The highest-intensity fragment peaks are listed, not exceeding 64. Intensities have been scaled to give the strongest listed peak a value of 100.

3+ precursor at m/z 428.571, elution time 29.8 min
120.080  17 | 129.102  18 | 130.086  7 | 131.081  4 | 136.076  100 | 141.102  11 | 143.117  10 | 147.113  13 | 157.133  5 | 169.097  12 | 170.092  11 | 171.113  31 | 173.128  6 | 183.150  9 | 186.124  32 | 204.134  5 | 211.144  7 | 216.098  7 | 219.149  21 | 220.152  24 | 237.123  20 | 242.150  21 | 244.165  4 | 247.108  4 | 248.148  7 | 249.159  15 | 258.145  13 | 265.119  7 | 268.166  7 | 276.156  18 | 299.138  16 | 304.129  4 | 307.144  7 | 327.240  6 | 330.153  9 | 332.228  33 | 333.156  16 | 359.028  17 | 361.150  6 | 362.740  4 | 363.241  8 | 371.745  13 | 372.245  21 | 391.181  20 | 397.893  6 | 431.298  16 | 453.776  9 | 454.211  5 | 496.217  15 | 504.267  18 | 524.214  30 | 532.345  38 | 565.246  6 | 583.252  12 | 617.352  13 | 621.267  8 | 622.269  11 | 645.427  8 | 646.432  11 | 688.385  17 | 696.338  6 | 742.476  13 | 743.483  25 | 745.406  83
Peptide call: GGTYYPLTVK(+57.02)K
Confidence: fair, 75%
Competing matches: n/a
Precursor neutral mass: 1282.691 Da
Assigned peaks:
129.102,y1-H2O+
130.086,y1-NH3+
136.076,imm(Y)
147.113,y1+
216.098,b3+
332.228,y2+
361.150,b4-H2O+
362.740,y6-H2O++
371.745,y6++
431.298,y3+
524.214,b5-H2O+
532.345,y4+
621.267,b6-H2O+
645.427,y5+
742.476,y6+

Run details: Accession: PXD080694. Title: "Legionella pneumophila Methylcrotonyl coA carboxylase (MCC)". The study's record names Legionella pneumophila subsp. pneumophila and Legionella pneumophila subsp. pneumophila str. Philadelphia 1. Experimental condition: strain: Philadelphia 1 (ATCC 33152); extract: StrepXT affinity purification, SDS-PAGE gel band. Digestion enzyme: trypsin. Source instrument: Orbitrap Exploris 240.